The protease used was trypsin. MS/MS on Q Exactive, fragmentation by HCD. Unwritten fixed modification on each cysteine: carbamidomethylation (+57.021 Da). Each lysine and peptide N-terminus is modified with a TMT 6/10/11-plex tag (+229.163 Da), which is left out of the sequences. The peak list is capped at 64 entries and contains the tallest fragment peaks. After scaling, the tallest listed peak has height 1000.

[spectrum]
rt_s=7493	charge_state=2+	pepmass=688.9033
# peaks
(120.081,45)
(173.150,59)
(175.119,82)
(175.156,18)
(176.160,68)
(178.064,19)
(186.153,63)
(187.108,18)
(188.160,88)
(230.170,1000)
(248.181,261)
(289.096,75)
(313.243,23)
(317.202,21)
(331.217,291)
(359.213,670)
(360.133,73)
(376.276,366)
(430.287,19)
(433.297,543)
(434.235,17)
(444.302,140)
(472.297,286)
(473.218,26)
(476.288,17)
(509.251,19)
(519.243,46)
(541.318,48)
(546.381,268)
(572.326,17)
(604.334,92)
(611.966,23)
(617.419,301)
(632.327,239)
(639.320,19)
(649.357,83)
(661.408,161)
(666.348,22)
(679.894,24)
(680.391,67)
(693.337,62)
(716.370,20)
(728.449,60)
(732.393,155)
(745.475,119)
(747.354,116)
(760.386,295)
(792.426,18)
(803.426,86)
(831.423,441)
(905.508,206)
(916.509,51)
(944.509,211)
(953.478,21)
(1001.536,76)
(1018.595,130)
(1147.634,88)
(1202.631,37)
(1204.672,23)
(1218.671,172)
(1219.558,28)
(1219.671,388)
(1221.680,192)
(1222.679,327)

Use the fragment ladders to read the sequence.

The precursor is at m/z 688.9033, its charge is 2+, and its neutral mass is 1375.792 Da.

Stepping through the y ions from the C-terminus, beginning from water plus a proton (19.018):
y1 376.276: +357.258 = K(+229.16)
y2 433.297: +57.021 = G
y3 546.381: +113.084 = L/I
y4 617.419: +71.038 = A
y5 745.475: +128.056 = Q
y6 905.508: +160.033 = C(+57.02)
y7 1018.595: +113.087 = L/I
Subtract the last y ion from the whole peptide (MH+): 358.20 = E with the terminal +229.16

b series | from N-terminus | start H+ (1.007):
b1 359.213: +358.206 = E with the terminal +229.16
b2 472.297: +113.084 = L/I
b3 632.327: +160.030 = C(+57.02)
b4 760.386: +128.059 = Q
b5 831.423: +71.037 = A
b6 944.509: +113.086 = L/I
b7 1001.536: +57.027 = G
Mass difference, last b ion to MH+ minus H2O: 357.25 = K(+229.16)

Peptide match EICQAIGK; calc. mass 1375.790 Da. The ladders do not distinguish L from I.

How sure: 99%
Annotation: 230.17 [intact tag]; 359.21 [b1+]; 433.30 [y2+]; 831.42 [b5+]; 376.28 [y1+]; 617.42 [y4+]; 760.39 [b4+]; 331.22 [a1+]; 472.30 [b2+]; 546.38 [y3+]; 632.33 [b3+]; 944.51 [b6+]; 905.51 [y6+]; 732.39 [a4+]; 444.30 [a2+]; 1018.60 [y7+]; 745.48 [y5+]; 604.33 [a3+]; 803.43 [a5+]; 1001.54 [b7+]; 289.10 [int CQ]; 360.13 [int CQA]; 680.39 [precursor-NH3++]; 728.45 [y5-NH3+]; 916.51 [a6+]; 473.22 [int ICQA]; 679.89 [precursor-H2O++]